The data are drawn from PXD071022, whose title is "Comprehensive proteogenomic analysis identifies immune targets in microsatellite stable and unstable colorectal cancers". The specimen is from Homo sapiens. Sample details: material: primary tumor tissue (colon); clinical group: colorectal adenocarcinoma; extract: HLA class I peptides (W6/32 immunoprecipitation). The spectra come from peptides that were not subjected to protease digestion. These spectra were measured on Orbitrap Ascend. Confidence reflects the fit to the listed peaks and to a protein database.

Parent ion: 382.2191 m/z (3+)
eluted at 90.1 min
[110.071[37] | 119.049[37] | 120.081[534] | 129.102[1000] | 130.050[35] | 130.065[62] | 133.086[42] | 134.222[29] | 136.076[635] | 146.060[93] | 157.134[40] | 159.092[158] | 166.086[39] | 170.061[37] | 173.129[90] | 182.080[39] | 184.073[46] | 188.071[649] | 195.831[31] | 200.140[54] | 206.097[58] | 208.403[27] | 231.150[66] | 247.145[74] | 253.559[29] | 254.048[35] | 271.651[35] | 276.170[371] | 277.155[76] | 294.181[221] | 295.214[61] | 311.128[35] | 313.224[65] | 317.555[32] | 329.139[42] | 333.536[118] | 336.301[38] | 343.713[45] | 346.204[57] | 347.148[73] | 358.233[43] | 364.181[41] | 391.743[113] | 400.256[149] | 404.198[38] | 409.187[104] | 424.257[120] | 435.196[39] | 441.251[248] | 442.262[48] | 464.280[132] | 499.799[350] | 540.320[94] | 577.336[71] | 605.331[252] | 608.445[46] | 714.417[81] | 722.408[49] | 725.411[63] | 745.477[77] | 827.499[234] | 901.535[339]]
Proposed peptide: KALEYVFKF
Estimated confidence: 0.99
Alternatives: n/a
Modified residues: none
Theoretical neutral mass: 1143.6328 Da
Matched intensity: 36%
Protein: Dedicator of cytokinesis protein 2 (DOCK2, Q92608)
Residues: 738-746
Order not shown by the fragments: K1-A2
Fragment ions:
mz,ion
120.08,immonium F
136.08,immonium Y
166.09,y1
200.14,b2
276.17,y2-H2O
277.16,y2-NH3
294.18,y2
295.21,b3-H2O
313.22,b3
424.26,b4-H2O
441.25,y3
442.26,b4
540.32,y4
577.34,a5
605.33,b5